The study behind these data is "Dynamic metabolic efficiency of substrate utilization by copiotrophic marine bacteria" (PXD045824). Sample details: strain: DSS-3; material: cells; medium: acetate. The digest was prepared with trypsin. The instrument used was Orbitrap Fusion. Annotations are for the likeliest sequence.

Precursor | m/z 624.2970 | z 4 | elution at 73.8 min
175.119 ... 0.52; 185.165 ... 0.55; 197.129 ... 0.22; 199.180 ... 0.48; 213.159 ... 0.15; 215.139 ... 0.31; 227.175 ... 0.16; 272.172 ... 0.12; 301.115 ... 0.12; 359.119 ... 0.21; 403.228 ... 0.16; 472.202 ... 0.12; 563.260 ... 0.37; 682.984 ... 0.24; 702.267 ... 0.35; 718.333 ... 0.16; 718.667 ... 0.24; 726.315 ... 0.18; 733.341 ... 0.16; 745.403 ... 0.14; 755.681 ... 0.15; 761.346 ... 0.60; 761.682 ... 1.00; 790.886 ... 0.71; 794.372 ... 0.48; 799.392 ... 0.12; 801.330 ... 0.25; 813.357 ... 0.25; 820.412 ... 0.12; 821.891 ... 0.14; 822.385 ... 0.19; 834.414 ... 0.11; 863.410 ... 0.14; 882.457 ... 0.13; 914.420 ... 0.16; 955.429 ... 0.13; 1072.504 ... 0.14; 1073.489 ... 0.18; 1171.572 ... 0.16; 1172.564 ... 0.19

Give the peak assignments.
  175.119 y1 +R
  403.228 y3 +LD
  563.260 y4 +C(cam)
  955.429 y8
  790.886 y13++
  718.333 y18+++
  761.346 y19+++ +E
  794.372 y20+++ +V
  213.159 b2 +IV
  799.392 b7
  914.420 b8 +D
  834.414 b15++
  185.165 a2
  718.667 y18+++ 13C
  761.682 y19+++ 13C

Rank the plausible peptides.
IVEGREDDIRPC(cam)VGATYC(cam)LDR, good, 90%

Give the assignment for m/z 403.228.
The ion y3 accounts for m/z 403.228: the last 3 residues (LDR), charge 1+.